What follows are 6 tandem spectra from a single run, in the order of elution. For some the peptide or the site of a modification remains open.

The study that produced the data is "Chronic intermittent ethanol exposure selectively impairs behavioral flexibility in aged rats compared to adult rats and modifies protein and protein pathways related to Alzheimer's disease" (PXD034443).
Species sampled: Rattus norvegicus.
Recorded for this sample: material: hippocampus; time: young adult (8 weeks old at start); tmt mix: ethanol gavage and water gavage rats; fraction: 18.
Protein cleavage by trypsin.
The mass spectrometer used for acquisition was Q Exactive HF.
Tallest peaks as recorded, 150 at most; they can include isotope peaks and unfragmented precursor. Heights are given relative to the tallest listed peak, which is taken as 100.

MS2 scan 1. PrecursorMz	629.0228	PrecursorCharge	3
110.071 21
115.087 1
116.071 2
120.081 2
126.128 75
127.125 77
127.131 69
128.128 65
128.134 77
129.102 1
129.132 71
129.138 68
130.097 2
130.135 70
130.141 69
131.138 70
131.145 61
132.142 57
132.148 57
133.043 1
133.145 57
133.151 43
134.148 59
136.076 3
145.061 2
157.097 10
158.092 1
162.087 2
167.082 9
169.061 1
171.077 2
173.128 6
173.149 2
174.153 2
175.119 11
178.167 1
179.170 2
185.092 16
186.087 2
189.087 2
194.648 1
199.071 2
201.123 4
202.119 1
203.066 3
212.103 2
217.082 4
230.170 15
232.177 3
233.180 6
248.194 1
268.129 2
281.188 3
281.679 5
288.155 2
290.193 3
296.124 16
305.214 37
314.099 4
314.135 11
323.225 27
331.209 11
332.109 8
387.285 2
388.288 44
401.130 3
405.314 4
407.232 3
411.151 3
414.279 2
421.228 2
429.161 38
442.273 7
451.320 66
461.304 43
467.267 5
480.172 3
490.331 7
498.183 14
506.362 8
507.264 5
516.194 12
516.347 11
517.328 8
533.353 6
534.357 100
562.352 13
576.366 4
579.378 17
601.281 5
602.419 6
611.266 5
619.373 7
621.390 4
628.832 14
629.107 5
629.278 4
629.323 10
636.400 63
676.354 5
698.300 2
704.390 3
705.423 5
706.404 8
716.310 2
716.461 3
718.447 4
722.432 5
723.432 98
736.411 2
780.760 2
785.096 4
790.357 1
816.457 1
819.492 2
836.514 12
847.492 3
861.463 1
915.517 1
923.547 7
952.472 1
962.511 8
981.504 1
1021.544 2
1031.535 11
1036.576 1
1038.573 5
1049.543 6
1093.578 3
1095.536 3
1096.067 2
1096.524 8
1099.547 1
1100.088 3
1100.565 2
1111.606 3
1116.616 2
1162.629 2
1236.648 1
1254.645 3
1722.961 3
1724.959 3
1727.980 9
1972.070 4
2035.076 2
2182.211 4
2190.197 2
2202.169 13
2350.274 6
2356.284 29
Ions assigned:
534.36,b2
723.43,y4
128.13,reporter
127.13,reporter
126.13,reporter
129.13,reporter
130.14,reporter
131.14,reporter
130.14,reporter
127.13,reporter
129.14,reporter
451.32,y1
128.13,reporter
636.40,y3
131.15,reporter
134.15,reporter
132.14,reporter
132.15,reporter
133.15,reporter
133.15,reporter
429.16,internal-PSED
305.21,tag ion
579.38,y2
185.09,internal-PS
296.12,internal-PSE-H2O
562.35,y2-NH3
516.19,internal-PSEDS
836.51,y5
1031.54,b7-H2O
516.35,b2-H2O
314.14,internal-PSE
157.10,internal-PS-CO
167.08,internal-PS-H2O
517.33,b2-NH3
506.36,a2
706.40,y4-NH3
332.11,internal-SED
962.51,b6
923.55,y6
619.37,y3-NH3
1049.54,b7
173.13,internal-SL-CO
705.42,y4-H2O
1038.57,y7
281.68,y2-NH3++
676.35,y10++
201.12,internal-SL
217.08,internal-SE
629.28,internal-PSEDSL
314.10,internal-SED-H2O
718.45,b4
847.49,b5
1254.65,y9
203.07,internal-DS
290.19,y2++
145.06,internal-SG
1162.63,b8
288.16,internal-SLS
186.09,internal-GQ
199.07,internal-SE-H2O
1021.54,y7-NH3
189.09,internal-SE-CO
819.49,y5-NH3
158.09,internal-GQ-CO
1236.65,y9-H2O
Best hit: TK(tmtpro)PSEDSLSGQK(tmtpro), 0.99
Modifications: a TMTpro tag on K2 and a TMTpro tag on K12
Share of listed intensity explained: 79%
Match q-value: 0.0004
Order not fixed by the main ion series: T1-K2

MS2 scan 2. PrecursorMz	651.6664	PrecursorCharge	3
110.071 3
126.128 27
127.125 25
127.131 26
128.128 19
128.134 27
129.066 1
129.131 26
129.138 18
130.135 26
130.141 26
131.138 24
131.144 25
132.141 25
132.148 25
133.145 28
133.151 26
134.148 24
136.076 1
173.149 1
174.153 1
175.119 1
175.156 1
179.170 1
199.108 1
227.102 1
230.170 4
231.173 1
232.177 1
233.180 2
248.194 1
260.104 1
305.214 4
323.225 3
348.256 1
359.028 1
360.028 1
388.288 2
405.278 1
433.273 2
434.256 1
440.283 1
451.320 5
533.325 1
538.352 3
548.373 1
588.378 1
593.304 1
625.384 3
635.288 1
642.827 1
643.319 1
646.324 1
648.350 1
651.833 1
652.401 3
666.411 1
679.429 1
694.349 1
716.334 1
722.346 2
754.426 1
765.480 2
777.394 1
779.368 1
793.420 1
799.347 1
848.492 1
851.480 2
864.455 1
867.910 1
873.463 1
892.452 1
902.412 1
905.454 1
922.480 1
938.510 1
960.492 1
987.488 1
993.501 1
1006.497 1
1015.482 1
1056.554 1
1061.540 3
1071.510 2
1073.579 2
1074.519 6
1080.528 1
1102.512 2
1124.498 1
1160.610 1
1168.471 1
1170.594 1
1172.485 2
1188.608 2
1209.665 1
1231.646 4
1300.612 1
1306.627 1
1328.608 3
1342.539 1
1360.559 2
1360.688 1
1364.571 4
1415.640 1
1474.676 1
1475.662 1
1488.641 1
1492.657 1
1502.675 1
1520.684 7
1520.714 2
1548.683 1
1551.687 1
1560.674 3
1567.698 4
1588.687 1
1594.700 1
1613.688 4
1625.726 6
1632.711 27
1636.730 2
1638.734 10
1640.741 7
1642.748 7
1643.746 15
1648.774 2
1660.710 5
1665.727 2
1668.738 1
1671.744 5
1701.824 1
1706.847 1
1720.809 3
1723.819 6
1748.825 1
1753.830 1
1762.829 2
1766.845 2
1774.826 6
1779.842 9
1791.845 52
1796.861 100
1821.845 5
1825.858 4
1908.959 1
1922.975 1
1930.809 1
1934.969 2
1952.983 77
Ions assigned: -
Best hit: none found

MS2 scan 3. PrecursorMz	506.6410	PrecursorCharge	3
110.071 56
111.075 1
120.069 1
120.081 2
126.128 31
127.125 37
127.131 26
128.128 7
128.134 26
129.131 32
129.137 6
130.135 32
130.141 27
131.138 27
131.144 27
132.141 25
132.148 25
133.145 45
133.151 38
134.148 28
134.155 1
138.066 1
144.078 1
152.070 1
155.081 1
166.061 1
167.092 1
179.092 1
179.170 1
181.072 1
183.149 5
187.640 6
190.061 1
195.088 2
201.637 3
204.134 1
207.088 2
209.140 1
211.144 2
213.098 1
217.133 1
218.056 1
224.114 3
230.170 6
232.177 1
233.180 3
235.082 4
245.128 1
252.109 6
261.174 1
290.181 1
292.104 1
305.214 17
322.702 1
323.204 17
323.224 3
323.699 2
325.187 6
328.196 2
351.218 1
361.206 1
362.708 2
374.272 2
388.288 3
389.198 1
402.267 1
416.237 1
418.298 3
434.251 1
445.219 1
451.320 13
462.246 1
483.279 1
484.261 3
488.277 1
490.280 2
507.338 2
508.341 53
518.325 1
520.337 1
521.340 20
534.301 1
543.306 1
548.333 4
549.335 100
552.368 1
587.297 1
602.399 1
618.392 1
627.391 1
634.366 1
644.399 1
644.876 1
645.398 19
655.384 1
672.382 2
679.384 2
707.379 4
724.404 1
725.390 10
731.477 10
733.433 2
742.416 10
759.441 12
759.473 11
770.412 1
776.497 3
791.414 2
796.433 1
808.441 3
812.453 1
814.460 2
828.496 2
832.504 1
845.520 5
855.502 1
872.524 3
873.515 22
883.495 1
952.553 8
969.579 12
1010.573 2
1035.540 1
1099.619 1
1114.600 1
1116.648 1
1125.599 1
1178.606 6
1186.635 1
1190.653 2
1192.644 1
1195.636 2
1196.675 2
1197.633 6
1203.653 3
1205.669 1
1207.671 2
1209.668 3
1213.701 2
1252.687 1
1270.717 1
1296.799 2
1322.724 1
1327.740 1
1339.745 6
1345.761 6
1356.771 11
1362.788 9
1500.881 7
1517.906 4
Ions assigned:
549.34,b2
110.07,imm. H
508.34,y2
133.15,reporter
133.15,reporter
127.13,reporter
129.13,reporter
130.14,reporter
126.13,reporter
134.15,reporter
130.14,reporter
131.14,reporter
131.14,reporter
128.13,reporter
127.13,reporter
132.14,reporter
132.15,reporter
873.52,b5
521.34,a2
645.40,y3
305.21,tag ion
323.20,y3++
451.32,y1
759.44,y4
969.58,y6
759.47,b4
731.48,a4
742.42,y4-NH3
952.55,y6-NH3
128.13,reporter
129.14,reporter
252.11,internal-NH
325.19,internal-PIN
845.52,a5
183.15,internal-PI-CO
1517.91,prec
224.11,internal-NH-CO
872.52,y5
120.08,imm. F
211.14,internal-PI
195.09,internal-HG
374.27,a1
1010.57,b6
111.08,imm. H 13C
402.27,b1
855.50,b5-H2O
462.25,internal-PINH
217.13,internal-FP-CO
1099.62,y7-NH3
534.30,b7++
618.39,a3
245.13,internal-FP
167.09,internal-HG-CO
1116.65,y7
627.39,y3-H2O
134.16,reporter
Best hit: (tmtpro)-PFPINHGK(tmtpro), 0.99
Modifications: a TMTpro tag on the N-terminus and a TMTpro tag on K8
Share of listed intensity explained: 81%
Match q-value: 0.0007
Order not fixed by the main ion series: none

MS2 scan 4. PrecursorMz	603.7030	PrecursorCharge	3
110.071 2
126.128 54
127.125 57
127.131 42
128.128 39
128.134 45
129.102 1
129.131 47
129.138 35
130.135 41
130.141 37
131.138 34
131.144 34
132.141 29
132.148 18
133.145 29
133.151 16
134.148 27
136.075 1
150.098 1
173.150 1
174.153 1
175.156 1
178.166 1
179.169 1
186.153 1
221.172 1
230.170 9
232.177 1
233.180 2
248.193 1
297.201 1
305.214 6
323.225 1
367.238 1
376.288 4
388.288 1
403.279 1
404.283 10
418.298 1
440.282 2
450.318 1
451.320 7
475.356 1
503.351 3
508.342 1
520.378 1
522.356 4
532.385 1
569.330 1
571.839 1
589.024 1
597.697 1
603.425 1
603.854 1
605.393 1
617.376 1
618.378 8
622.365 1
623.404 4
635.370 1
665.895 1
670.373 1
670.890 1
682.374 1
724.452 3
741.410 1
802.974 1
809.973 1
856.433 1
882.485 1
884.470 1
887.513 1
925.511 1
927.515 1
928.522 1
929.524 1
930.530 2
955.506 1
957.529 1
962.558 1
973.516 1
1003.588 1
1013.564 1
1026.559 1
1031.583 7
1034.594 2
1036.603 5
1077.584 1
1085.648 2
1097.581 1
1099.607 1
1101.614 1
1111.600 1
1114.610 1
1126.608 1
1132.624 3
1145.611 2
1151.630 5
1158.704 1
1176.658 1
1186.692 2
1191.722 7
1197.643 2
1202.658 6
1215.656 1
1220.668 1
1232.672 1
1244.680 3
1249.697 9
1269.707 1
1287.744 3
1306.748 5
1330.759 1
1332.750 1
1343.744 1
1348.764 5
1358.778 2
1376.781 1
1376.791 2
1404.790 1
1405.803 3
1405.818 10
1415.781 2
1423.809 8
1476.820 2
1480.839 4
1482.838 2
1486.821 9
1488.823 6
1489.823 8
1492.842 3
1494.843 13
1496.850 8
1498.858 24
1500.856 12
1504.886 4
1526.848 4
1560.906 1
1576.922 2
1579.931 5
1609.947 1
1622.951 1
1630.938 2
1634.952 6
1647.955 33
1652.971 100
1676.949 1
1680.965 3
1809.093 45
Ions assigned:
127.13,reporter
126.13,reporter
129.13,reporter
1809.09,prec
128.13,reporter
127.13,reporter
130.14,reporter
128.13,reporter
130.14,reporter
129.14,reporter
131.14,reporter
131.14,reporter
133.15,reporter
132.14,reporter
134.15,reporter
132.15,reporter
133.15,reporter
1191.72,y8
451.32,y1
305.21,tag ion
623.40,y3
522.36,y2
1287.74,b9
1358.78,b10
1186.69,b8
1376.79,y10
597.70,prec-H2O+++
1158.70,a8
635.37,b9-H2O++
670.89,b10-H2O++
605.39,y3-H2O
Best hit: K(tmtpro)QGARVQNTAK(tmtpro), 0.55; (tmtpro)-KQGARVQNTAK(tmtpro), 0.05
Same sequence; the site is what is uncertain.

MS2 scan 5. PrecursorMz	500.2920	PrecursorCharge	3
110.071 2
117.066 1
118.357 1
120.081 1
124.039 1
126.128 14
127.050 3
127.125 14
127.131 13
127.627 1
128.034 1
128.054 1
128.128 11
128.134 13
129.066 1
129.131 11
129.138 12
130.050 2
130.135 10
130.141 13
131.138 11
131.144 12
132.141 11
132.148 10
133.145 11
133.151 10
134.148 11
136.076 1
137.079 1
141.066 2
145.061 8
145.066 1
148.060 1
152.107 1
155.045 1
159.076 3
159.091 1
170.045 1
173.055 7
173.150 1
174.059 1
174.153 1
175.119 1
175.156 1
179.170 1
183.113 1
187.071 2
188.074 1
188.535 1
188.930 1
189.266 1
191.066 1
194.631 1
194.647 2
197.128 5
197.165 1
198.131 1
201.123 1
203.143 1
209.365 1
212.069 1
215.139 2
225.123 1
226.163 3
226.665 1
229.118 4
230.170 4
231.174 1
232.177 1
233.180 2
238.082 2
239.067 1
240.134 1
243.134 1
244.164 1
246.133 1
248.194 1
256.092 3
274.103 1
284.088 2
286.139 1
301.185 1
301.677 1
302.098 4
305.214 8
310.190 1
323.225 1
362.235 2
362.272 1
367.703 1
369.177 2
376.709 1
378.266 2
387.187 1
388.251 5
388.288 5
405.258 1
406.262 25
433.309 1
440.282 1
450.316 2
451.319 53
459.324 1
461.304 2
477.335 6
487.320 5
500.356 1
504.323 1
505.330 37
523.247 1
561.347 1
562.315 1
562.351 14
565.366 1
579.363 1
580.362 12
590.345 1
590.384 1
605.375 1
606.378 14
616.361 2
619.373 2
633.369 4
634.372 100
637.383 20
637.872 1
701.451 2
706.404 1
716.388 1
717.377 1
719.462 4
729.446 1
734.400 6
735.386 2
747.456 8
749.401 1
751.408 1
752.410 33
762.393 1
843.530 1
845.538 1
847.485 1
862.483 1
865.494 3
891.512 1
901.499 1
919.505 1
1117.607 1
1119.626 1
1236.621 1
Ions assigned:
634.37,b3
451.32,y1
505.33,b2
752.41,y4
406.26,b1
637.38,y3
562.35,y2-H2O
606.38,a3
126.13,reporter
127.13,reporter
128.13,reporter
130.14,reporter
127.13,reporter
580.36,y2
129.14,reporter
131.14,reporter
129.13,reporter
131.14,reporter
132.14,reporter
134.15,reporter
133.15,reporter
128.13,reporter
132.15,reporter
130.14,reporter
133.15,reporter
747.46,b4
145.06,internal-N(deam)G-CO
305.21,tag ion
173.06,internal-N(deam)G
734.40,y4-H2O
477.34,a2
487.32,b2-H2O
302.10,internal-N(deam)GE
229.12,internal-VE
719.46,a4
159.08,internal-GE-CO
865.49,y5
226.16,y1++
187.07,internal-GE
378.27,a1
619.37,y3-H2O
215.14,internal-EI-CO
284.09,internal-N(deam)GE-H2O
735.39,y4-NH3
616.36,b3-H2O
919.51,b6
847.49,y5-H2O
729.45,b4-H2O
376.71,y4++
225.12,internal-EI-H2O
367.70,y4-H2O++
862.48,b5
310.19,y3-H2O++
433.31,y1-H2O
891.51,a6
286.14,internal-IN(deam)G
243.13,internal-EI
201.12,internal-VE-CO
174.06,internal-N(deam)G 13C
901.50,b6-H2O
226.67,y1++ 13C
188.07,internal-GE 13C
Best hit: (tmtpro)-TVEIN(deam)GEK(tmtpro), 0.99
Modifications: a TMTpro tag on the N-terminus, deamidation on N5 and a TMTpro tag on K8
Share of listed intensity explained: 88%
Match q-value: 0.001
Order not fixed by the main ion series: none

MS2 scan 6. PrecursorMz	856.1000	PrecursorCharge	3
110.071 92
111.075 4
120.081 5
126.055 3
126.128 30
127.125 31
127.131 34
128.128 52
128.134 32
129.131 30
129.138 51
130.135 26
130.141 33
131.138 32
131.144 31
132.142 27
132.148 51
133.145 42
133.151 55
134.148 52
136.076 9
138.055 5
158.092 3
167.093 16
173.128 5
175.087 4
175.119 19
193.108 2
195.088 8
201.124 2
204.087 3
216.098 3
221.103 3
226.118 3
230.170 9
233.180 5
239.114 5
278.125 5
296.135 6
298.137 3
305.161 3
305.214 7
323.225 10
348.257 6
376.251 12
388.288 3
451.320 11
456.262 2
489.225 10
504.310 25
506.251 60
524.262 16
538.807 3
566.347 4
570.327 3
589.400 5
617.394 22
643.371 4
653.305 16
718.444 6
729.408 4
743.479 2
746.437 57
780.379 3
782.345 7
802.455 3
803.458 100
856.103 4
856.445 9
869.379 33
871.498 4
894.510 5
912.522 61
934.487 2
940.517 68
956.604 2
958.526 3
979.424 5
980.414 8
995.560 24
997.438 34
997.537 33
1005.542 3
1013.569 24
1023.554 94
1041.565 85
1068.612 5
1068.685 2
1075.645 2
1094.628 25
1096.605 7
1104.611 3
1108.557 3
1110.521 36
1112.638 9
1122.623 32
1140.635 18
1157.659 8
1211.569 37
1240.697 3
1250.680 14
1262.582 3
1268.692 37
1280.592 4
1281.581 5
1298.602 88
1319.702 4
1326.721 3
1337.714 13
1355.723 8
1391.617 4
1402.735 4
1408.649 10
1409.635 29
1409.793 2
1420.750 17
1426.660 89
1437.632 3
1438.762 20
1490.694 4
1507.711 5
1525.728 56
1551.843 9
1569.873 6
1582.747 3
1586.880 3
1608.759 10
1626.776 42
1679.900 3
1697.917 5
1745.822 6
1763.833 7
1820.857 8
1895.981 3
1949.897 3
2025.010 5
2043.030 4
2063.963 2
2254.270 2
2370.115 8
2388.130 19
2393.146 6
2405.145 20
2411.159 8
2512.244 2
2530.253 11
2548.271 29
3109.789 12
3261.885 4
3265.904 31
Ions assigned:
803.46,b5
1023.55,b7-H2O
110.07,imm. H
1426.66,y11
1298.60,y10
1041.57,b7
940.52,b6
912.52,a6
506.25,y3-H2O
746.44,b4
1525.73,y12
133.15,reporter
128.13,reporter
134.15,reporter
132.15,reporter
129.14,reporter
133.15,reporter
1626.78,y13
1268.69,b9
1211.57,y9
1110.52,y8
127.13,reporter
997.44,y7
130.14,reporter
869.38,y6
1122.62,b8-H2O
131.14,reporter
128.13,reporter
127.13,reporter
131.14,reporter
129.13,reporter
126.13,reporter
1409.64,y11-NH3
132.14,reporter
130.14,reporter
504.31,b2
1013.57,a7
617.39,b3
1438.76,b11-H2O
175.12,y1
1140.64,b8
524.26,y3
653.31,y4
167.09,internal-GH-CO
1250.68,b9-H2O
1337.71,b10-H2O
376.25,b1
1608.76,y13-H2O
1408.65,y11-H2O
856.45,prec+++ 13C
1551.84,b12-H2O
1112.64,a8
980.41,y7-NH3
195.09,internal-GH
1820.86,y15
1355.72,b10
782.35,y5
1763.83,y14
305.21,tag ion
1745.82,y14-H2O
296.14,internal-GHT
348.26,a1
718.44,a4
120.08,imm. F
1507.71,y12-H2O
278.13,internal-GHT-H2O
1281.58,y10-NH3
1697.92,b13
2025.01,b16-H2O
173.13,internal-TV-CO
239.11,internal-HT
979.42,y7-H2O
589.40,a3
856.10,prec+++
1280.59,y10-H2O
729.41,b4-NH3
111.08,imm. H 13C
2043.03,b16
221.10,internal-HT-H2O
305.16,y2-NH3
1240.70,a9
158.09,y1-NH3
1679.90,b13-H2O
1949.90,y16
1895.98,b15-H2O
216.10,internal-QS
201.12,internal-TV
Best hit: (tmtpro)-AQLEGHTVQSTLQSEEW(ox)FR, 0.75